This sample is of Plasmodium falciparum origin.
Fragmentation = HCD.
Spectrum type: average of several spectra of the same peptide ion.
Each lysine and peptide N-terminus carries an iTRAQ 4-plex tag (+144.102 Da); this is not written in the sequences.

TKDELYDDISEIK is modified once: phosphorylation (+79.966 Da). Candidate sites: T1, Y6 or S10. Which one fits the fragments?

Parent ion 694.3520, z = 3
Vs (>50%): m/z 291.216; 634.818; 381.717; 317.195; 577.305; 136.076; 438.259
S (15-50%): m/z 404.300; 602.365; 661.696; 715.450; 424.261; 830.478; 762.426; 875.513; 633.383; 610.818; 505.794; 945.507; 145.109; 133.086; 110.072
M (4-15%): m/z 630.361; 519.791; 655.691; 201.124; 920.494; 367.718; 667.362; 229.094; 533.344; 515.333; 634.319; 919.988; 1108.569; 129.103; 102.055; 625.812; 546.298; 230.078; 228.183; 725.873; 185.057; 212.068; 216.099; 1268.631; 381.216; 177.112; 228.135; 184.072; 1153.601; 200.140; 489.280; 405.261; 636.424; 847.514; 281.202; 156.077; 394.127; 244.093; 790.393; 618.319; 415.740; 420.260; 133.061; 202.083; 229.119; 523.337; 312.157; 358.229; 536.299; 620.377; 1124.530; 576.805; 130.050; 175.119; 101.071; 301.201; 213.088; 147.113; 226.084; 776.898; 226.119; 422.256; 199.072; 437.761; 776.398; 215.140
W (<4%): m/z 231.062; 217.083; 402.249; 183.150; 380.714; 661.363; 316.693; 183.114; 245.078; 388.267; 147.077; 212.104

b6²⁺ at 519.791, b7²⁺ at 577.305 and b8²⁺ at 634.818 can be matched with the modification on S10, but not with it on Y6. Looking at b3²⁺ at 317.195, b4²⁺ at 381.717 and b8²⁺ at 634.818, the match is with S10, not with T1. The modified residue is S10: TKDELYDDIS[+79.9663]EIK.

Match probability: 99%
Peak labels: 102.055 immonium E | 136.076 immonium Y | 145.109 tag ion | 201.124 DI-CO internal | 217.083 DE-CO internal | 229.119 DI internal | 231.062 DD internal | 245.078 DE internal | 291.216 y1 | 317.195 b3²⁺ | 358.229 y5-H3PO4²⁺ | 381.717 b4²⁺ | 394.127 YDD internal | 404.300 y2 | 415.740 y6-H3PO4²⁺ | 438.259 b5²⁺ | 515.333 y3-H2O | 519.791 b6²⁺ | 533.344 y3 | 577.305 b7²⁺ | 602.365 y4-H3PO4 | 625.812 b8-H2O²⁺ | 630.361 KDEL internal | 633.383 b3 | 634.818 b8²⁺ | 661.696 precursor-H3PO4³⁺ | 715.450 y5-H3PO4 | 725.873 b10-H3PO4²⁺ | 762.426 b4 | 790.393 b11-H3PO4²⁺ | 830.478 y6-H3PO4 | 847.514 a5 | 875.513 b5 | 945.507 y7-H3PO4 | 1108.569 y8-H3PO4 | 1153.601 b7 | 1268.631 b8